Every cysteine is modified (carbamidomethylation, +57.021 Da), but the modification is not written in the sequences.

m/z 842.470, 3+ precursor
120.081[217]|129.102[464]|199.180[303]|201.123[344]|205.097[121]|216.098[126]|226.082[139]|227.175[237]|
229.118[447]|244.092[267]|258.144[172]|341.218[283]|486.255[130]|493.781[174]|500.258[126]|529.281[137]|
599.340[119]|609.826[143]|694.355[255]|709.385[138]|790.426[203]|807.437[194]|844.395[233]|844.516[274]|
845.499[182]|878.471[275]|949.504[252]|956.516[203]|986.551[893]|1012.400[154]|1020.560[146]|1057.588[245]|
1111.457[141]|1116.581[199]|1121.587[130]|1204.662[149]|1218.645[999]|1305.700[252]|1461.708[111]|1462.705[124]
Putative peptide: IAGLN(deam)VLRIINEPTAAAIAYGLDR - low; else IAGLNVLRIIN(deam)EPTAAAIAYGLDR - very low
Observed mass: 2524.388 Da
Peaks accounted for for the leading candidate: int(IIN) (341.218), y12++ (609.826), y6 (694.355), y7 (807.437), y8 (878.471), y9 (949.504), y10 (1020.560), y11 (1121.587), y12 (1218.645), y14 (1461.708), y14 M+1 (1462.705)

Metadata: Source species: Homo sapiens. Recorded for this sample: material: ejaculated spermatozoa. The spectra were recorded with HCD fragmentation.